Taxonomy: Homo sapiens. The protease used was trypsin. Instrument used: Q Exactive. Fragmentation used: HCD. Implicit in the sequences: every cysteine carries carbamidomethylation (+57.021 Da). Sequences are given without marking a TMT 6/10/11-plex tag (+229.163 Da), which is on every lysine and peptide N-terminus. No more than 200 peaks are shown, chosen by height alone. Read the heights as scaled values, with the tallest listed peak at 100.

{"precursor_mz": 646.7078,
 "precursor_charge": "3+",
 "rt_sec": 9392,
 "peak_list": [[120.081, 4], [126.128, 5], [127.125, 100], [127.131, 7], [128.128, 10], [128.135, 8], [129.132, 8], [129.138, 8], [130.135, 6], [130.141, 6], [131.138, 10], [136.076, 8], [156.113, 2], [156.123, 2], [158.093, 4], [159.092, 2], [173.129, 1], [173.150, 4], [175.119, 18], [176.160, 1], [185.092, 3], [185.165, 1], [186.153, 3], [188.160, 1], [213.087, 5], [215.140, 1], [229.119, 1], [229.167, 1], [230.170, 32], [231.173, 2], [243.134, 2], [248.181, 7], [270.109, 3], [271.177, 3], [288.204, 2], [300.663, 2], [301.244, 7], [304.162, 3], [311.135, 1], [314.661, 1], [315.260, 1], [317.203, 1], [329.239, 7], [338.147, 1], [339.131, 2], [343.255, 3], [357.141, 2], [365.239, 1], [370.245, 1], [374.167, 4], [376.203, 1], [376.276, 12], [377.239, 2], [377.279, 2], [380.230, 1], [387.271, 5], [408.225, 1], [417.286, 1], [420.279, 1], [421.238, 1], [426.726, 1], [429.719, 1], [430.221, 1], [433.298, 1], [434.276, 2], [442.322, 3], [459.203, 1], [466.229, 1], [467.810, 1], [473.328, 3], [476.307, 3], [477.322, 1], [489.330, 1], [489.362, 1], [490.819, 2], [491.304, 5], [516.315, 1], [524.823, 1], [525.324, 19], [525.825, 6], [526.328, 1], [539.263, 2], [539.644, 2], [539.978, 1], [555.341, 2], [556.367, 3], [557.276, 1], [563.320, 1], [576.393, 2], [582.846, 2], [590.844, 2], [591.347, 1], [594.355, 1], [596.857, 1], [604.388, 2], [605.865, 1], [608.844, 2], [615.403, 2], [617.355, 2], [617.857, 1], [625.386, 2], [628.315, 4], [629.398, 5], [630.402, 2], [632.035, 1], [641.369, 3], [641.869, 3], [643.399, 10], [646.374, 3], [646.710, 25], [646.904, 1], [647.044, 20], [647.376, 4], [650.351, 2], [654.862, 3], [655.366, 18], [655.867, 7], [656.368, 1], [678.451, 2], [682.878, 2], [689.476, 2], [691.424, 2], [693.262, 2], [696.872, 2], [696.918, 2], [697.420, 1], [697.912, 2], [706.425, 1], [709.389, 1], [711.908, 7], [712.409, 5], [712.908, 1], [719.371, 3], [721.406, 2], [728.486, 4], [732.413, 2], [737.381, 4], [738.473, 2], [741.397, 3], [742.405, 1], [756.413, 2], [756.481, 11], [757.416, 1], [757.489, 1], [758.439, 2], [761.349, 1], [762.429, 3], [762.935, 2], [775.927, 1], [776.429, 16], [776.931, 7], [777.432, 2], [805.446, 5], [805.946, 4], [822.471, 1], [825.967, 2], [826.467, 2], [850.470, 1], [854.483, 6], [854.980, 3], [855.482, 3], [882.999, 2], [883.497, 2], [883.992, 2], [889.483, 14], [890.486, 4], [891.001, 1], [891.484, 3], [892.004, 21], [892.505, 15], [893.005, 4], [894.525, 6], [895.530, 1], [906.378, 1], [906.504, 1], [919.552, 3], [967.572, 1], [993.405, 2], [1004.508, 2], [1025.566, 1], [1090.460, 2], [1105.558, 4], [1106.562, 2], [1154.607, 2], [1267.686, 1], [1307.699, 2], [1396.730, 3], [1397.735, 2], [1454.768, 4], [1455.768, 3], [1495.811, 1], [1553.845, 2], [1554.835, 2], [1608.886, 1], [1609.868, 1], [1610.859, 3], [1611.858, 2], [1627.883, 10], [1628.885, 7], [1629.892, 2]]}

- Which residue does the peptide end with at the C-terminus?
  The residue is arginine (R).

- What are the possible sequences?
  #1 VFKTDMELEVLR (99%)

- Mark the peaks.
  - 120.081: imm F
- 126.128: reporter ion
- 127.125: reporter ion
- 127.131: reporter ion
- 128.128: reporter ion
- 128.135: reporter ion
- 129.132: reporter ion
- 129.138: reporter ion
- 130.135: reporter ion
- 130.141: reporter ion
- 131.138: reporter ion
- 158.093: y1-NH3
- 175.119: y1
- 230.170: cleaved tag
- 231.173: cleaved tag M+1
- 271.177: y2-NH3
- 288.204: y2
- 301.244: a1
- 329.239: b1
- 370.245: y3-NH3
- 387.271: y3
- 417.286: b3++
- 467.810: b4++
- 476.307: b2
- 516.315: y4
- 525.324: b5++
- 525.825: b5++ M+1
- 526.328: b5++ M+2
- 590.844: b6++
- 591.347: b6++ M+1
- 629.398: y5
- 630.402: y5 M+1
- 646.710: precursor+++
- 647.044: precursor+++ M+1
- 647.376: precursor+++ M+2
- 655.366: b7++
- 655.867: b7++ M+1
- 656.368: b7++ M+2
- 711.908: b8++
- 712.409: b8++ M+1
- 712.908: b8++ M+2
- 721.406: internal FKTD
- 758.439: y6
- 776.429: b9++
- 776.931: b9++ M+1
- 777.432: b9++ M+2
- 805.446: y11++
- 805.946: y11++ M+1
- 825.967: b10++
- 826.467: b10++ M+1
- 889.483: y7
- 890.486: y7 M+1
- 891.484: y7 M+2
- 1004.508: y8
- 1105.558: y9
- 1106.562: y9 M+1

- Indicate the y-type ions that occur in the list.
  y1, y2, y3, y4, y5, y6, y7, y8, y9 and y11.